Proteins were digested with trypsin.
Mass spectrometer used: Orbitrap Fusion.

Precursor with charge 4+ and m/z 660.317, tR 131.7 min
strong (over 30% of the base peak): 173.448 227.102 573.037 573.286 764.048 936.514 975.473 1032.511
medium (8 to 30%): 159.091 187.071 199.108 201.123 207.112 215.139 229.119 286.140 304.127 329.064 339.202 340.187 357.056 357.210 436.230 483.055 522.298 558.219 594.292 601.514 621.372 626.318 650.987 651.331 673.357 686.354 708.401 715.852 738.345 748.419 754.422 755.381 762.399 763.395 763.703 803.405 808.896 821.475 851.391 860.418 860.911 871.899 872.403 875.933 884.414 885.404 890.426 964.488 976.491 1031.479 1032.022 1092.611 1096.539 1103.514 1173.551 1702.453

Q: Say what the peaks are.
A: 626.318 (y6); 755.381 (y7 +E); 884.414 (y8 +E); 1031.479 (y9 +F); 1173.551 (y11 +AA); 651.331 (y12++ +K); 715.852 (y13++ +E); 808.896 (y14++ +W); 890.426 (y15++ +Y); 975.473 (y17++ +GL); 1032.022 (y18++ +I); 1096.539 (y19++ +E); 763.703 (y20+++ +P); 573.037 (y20++++); 187.071 (b2 +EG); 201.123 (y2-NH3); 738.345 (y7-NH3); 558.219 (b5-H2O); 340.187 (int(PEI)); 673.357 (int(PEIGLY)); 159.091 (imm. W); 573.286 (y20++++ M+1)

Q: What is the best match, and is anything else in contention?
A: EGYPEIGLYWEKAAFEEAEHAAK
Confidence in the match: confident